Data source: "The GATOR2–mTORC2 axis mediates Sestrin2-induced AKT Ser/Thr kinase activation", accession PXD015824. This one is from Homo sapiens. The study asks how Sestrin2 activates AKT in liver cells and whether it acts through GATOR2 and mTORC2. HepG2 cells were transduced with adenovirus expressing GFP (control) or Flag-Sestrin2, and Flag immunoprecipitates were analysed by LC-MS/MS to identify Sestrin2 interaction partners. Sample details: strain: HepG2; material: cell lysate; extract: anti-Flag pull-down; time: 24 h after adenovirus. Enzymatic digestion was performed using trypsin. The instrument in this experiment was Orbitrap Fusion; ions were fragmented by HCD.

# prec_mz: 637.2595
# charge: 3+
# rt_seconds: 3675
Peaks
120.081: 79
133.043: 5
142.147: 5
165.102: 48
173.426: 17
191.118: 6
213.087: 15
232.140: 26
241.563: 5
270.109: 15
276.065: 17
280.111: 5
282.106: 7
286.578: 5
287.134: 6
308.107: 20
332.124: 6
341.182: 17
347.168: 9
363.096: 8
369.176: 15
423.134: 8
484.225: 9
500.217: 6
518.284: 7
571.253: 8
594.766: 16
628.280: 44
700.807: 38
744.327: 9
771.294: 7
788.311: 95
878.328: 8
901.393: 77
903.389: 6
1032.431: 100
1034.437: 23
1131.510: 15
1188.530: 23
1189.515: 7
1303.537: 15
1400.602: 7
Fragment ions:
120.081  imm. F
133.043  imm. C(cam)
213.087  internal-PD
232.140  y2
270.109  internal-PDG
276.065  internal-C[Carbamidomethyl]D
280.111  a2
308.107  b2
347.168  y3
363.096  internal-C[Carbamidomethyl]DS
369.176  internal-PDGV
423.134  b3
484.225  y4
500.217  internal-PDGVM
571.253  y5
594.766  y11++
628.280  y6
700.807  y13++
744.327  y14++
771.294  y7-NH3
788.311  y7
878.328  b8
901.393  y8
1032.431  y9
1131.510  y10
1188.530  y11
1303.537  y12
1400.602  y13
ID: FC[Carbamidomethyl]DSPDGVMLC[Carbamidomethyl]GSHDGR
Estimated confidence: 0.99
Mods: carbamidomethylation on C2 and carbamidomethylation on C11
Calculated mass: 1908.7553 Da
Precursor mass error: +0.7 ppm
Share of listed intensity explained: 81%
Bond coverage: 14 of 16
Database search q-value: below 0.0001
Protein: Reelin (RELN, P78509)
Location: 2722-2738
Organism: Homo sapiens
Order taken from the database: F1-C2, G16-R17